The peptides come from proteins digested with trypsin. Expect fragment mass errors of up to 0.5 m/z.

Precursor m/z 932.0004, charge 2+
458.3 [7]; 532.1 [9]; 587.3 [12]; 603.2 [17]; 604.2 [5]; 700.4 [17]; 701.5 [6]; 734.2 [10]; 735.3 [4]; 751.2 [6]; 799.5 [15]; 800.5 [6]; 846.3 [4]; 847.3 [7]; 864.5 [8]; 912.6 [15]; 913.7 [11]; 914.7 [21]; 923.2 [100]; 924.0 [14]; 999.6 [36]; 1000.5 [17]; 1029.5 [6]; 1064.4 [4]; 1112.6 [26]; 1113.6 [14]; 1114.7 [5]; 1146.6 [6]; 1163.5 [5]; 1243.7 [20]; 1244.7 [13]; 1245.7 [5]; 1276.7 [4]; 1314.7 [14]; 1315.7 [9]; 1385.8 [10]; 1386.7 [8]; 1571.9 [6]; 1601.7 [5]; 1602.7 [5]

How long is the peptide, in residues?
17 residues in total.

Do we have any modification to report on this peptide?
No.

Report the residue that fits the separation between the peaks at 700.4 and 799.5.
The residue mass of valine (V) is 99.1, which matches the gap of 99.1.

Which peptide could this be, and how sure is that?
QYGEAAMLSLVLETLPK (prob. 99%)

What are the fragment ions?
[(458.3, "y4"), (532.1, "b5-NH3"), (587.3, "y5"), (603.2, "b6-NH3"), (604.2, "b6-NH3+i"), (700.4, "y6"), (701.5, "y6+i"), (734.2, "b7-NH3"), (735.3, "b7-NH3+i"), (751.2, "b7"), (799.5, "y7"), (800.5, "y7+i"), (846.3, "b8-H2O"), (847.3, "b8-NH3"), (864.5, "b8"), (912.6, "y8"), (923.2, "prec-H2O^2"), (999.6, "y9"), (1000.5, "y9+i"), (1064.4, "b10"), (1112.6, "y10"), (1113.6, "y10+i"), (1146.6, "b11-NH3"), (1163.5, "b11"), (1243.7, "y11"), (1244.7, "y11+i"), (1276.7, "b12"), (1314.7, "y12"), (1315.7, "y12+i"), (1385.8, "y13"), (1386.7, "y13+i"), (1571.9, "y15"), (1601.7, "b15-H2O"), (1602.7, "b15-H2O+i")]

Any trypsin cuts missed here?
Missed cleavages: none.